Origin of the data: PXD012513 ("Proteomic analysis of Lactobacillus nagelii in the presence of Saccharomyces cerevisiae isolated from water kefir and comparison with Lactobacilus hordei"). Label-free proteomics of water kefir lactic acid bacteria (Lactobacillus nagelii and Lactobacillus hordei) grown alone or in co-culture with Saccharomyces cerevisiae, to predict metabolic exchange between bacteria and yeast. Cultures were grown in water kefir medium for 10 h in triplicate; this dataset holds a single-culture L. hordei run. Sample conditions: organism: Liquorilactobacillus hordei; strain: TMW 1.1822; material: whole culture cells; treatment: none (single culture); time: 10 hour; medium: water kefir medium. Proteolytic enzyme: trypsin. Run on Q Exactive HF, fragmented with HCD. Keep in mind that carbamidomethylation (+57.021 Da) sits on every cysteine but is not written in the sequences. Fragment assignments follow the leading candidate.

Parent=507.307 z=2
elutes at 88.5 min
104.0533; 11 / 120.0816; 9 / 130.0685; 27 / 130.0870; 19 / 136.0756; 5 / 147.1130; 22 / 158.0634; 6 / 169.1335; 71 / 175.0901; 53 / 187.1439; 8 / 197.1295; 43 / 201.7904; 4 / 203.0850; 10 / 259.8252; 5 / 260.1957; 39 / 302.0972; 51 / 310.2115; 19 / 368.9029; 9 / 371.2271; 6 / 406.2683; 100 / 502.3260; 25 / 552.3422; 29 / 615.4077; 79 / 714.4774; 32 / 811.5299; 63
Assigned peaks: imm M at 104.0533 | y1-NH3 at 130.0870 | y1 at 147.1130 | internal PV-CO at 169.1335 | a2 at 175.0901 | internal PV at 197.1295 | b2 at 203.0850 | y2 at 260.1957 | internal PVI at 310.2115 | y3-H2O at 371.2271 | y7++ at 406.2683 | y4 at 502.3260 | internal PVILE at 552.3422 | y5 at 615.4077 | y6 at 714.4774 | y7 at 811.5299
Possible peptides: {"MAPVILELK": "99%"}
Modified residues: none
Calculated mass: 1012.5991 Da
Intensity explained: 83%
Bond coverage: 6 of 8
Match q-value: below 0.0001
From protein: UDP-N-acetylglucosamine 2-epimerase (non-hydrolyzing) (BSQ49_02200, A0A3Q8CLA5)